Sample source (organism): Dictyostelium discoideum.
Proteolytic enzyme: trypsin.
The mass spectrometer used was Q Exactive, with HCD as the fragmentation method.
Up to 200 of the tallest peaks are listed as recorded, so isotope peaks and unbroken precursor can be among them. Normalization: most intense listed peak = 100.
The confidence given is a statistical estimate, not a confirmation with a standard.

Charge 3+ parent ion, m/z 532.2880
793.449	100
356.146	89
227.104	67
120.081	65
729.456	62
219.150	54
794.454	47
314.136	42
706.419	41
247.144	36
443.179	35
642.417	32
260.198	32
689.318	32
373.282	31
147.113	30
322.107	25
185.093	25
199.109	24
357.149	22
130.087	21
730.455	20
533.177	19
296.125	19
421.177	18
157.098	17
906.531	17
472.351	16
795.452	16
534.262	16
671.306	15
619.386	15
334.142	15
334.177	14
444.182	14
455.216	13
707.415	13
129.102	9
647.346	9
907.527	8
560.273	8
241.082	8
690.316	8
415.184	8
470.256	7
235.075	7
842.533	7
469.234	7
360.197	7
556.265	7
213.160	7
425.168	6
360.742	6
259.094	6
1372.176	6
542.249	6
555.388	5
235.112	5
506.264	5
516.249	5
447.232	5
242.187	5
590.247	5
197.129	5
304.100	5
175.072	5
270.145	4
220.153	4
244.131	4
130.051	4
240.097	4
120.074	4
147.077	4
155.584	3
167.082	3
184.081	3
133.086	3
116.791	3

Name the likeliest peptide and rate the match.
VFSPEEISSM(ox)VLLK - almost certain, 99%

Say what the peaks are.
m/z 793.45: y7
m/z 356.15: internal PEE
m/z 227.10: internal PE
m/z 120.08: imm(F)
m/z 729.46: y7-64
m/z 219.15: a2
m/z 794.45: y7 13C
m/z 314.14: internal SPE
m/z 706.42: y6
m/z 247.14: b2
m/z 443.18: internal SPEE
m/z 642.42: y6-64
m/z 260.20: y2
m/z 689.32: b6
m/z 373.28: y3
m/z 147.11: y1
m/z 322.11: internal SSM(ox)
m/z 185.09: internal SP
m/z 199.11: internal PE-28
m/z 357.15: internal PEE 13C
m/z 130.09: y1-17
m/z 730.46: y7-64 13C
m/z 296.13: internal SPE-18
m/z 421.18: internal SSM(ox)V
m/z 157.10: internal SP-28
m/z 906.53: y8
m/z 472.35: y4
m/z 795.45: y7 13C2
m/z 671.31: b6-18
m/z 619.39: y5
m/z 334.14: internal SM(ox)V
m/z 334.18: b3
m/z 444.18: internal SPEE 13C
m/z 129.10: y1-18
m/z 907.53: y8 13C
m/z 560.27: b5
m/z 241.08: internal EE-18
m/z 690.32: b6 13C
m/z 235.08: internal SM(ox)
m/z 842.53: y8-64
m/z 469.23: internal PEEI
m/z 360.20: internal M(ox)VL
m/z 556.27: internal PEEIS
m/z 213.16: internal VL
m/z 259.09: internal EE
m/z 555.39: y5-64
m/z 447.23: internal SM(ox)VL
m/z 242.19: y2-18
m/z 175.07: internal SS
m/z 220.15: a2 13C
m/z 147.08: internal SS-28
m/z 167.08: internal SP-18

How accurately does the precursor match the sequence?
Theoretical m/z = 532.2847, thus error = +6.1 ppm.